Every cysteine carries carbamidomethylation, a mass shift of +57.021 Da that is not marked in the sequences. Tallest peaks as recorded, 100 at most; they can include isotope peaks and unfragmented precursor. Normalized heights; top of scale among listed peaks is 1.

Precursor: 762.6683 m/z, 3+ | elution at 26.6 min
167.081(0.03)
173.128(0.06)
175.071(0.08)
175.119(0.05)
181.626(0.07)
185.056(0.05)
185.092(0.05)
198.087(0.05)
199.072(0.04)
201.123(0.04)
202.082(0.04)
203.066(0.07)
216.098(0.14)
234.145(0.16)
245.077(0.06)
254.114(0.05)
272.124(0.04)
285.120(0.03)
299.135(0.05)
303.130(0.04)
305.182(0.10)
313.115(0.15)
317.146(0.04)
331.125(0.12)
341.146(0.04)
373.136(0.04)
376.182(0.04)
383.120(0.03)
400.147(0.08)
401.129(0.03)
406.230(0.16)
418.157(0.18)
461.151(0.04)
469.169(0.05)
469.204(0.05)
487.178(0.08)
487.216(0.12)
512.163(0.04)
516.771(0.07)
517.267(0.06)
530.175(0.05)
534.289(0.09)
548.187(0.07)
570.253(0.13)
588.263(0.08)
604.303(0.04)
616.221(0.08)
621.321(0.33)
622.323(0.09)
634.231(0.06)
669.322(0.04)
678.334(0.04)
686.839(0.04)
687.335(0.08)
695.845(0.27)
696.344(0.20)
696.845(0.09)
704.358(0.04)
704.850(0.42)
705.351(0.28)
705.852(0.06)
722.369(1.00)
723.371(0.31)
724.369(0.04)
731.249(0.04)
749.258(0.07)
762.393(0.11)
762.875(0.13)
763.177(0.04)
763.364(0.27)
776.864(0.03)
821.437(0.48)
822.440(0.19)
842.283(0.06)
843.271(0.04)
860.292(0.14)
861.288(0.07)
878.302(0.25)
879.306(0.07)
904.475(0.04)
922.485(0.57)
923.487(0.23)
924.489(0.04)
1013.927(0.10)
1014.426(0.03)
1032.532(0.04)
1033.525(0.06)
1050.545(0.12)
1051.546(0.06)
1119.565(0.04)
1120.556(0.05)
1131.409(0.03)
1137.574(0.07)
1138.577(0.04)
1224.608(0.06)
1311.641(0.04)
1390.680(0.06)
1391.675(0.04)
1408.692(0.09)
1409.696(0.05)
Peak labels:
m/z 234.145: y(2) +SK
m/z 305.182: y(3) +A
m/z 406.230: y(4) +T
m/z 534.289: y(5) +Q
m/z 621.321: y(6) +S
m/z 722.369: y(7) +T
m/z 821.437: y(8) +V
m/z 922.485: y(9) +T
m/z 1050.545: y(10) +Q
m/z 1137.574: y(11) +S
m/z 1224.608: y(12) +S
m/z 1311.641: y(13) +S
m/z 1408.692: y(14) +P
m/z 704.850: y(14)^2
m/z 203.066: b(2) +DS
m/z 331.125: b(3) +Q
m/z 418.157: b(4) +S
m/z 634.231: b(6) +SE
m/z 749.258: b(7) +D
m/z 878.302: b(8) +E
m/z 704.358: y(7)-18
m/z 904.475: y(9)-18
m/z 1032.532: y(10)-18
m/z 1033.525: y(10)-17
m/z 516.771: y(10)-18^2
m/z 1119.565: y(11)-18
m/z 1120.556: y(11)-17
m/z 1390.680: y(14)-18
m/z 695.845: y(14)-18^2
m/z 185.056: b(2)-18
m/z 313.115: b(3)-18
m/z 400.147: b(4)-18
m/z 401.129: b(4)-17
m/z 487.178: b(5)-18
m/z 616.221: b(6)-18
m/z 731.249: b(7)-18
m/z 860.292: b(8)-18
m/z 1131.409: b(11)-18
m/z 175.071: a(2)
m/z 303.130: a(3)
m/z 167.081: int(PS-18)
m/z 173.128: int(TV-28)
m/z 185.092: int(PS)
m/z 198.087: int(SQ-18)
m/z 201.123: int(TV)
m/z 216.098: int(SQ)
m/z 245.077: int(ED)
m/z 254.114: int(PSS-18)
m/z 272.124: int(PSS)
m/z 299.135: int(SQT-18)
m/z 317.146: int(SQT)
m/z 461.151: int(SEDE)
m/z 487.216: int(PSSSQ)
m/z 588.263: int(PSSSQT)
m/z 622.323: y(6) isotope
m/z 696.344: y(14)-18^2 isotope
m/z 696.845: y(14)-18^2 2nd isotope
m/z 705.351: y(14)^2 isotope
m/z 705.852: y(14)^2 2nd isotope
m/z 723.371: y(7) isotope
m/z 724.369: y(7) 2nd isotope
m/z 822.440: y(8) isotope
m/z 879.306: b(8) isotope
m/z 923.487: y(9) isotope
m/z 924.489: y(9) 2nd isotope
m/z 1051.546: y(10) isotope
m/z 1138.577: y(11) isotope
m/z 1391.675: y(14)-18 isotope
m/z 1409.696: y(14) isotope
First choice: DSQSSEDEPSSSQTVTSQTASK, almost certain
Formula: C88H144N26O45; Theoretical neutral mass: 2284.9779 Da; Precursor error: +2.3 ppm; Cleavages seen: 18 of 21; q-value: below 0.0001; Taxon: Cricetulus griseus; Observed mass: 2284.983 Da; Stretches of unproven order: D1-S2, S5-E6, S21-K22

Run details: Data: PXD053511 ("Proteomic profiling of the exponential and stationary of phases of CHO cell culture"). The sample derives from Cricetulus griseus. Sample details: strain: CHO-K1GS (non-antibody producing); material: cell pellet; medium: CD FortiCHO with 4 mM L-glutamine; treatment: cycloheximide before harvest; dose: 100 µg/ml for 5 min; time: 96 h (exponential phase). Protease used: trypsin. Tandem mass spectra were obtained on Orbitrap Eclipse by means of HCD fragmentation.